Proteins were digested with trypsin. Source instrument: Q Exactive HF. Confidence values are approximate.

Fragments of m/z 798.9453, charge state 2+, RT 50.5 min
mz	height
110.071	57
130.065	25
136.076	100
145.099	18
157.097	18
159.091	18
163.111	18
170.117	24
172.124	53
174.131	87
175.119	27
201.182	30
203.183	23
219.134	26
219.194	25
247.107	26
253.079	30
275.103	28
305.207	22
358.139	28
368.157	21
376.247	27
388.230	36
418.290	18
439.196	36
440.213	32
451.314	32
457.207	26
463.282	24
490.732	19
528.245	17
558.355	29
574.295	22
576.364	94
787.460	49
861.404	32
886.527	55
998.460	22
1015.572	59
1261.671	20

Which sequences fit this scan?
(itraq8)-ASLPGGVEYTVSL (0.99)

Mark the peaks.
[(136.076, "Y immonium"), (219.134, "y2+"), (376.247, "b1+"), (440.213, "internal PGGVE"), (463.282, "b2+"), (558.355, "b3-H2O+"), (576.364, "b3+"), (787.460, "b6+"), (886.527, "b7+"), (1015.572, "b8+"), (1261.671, "b10-H2O+")]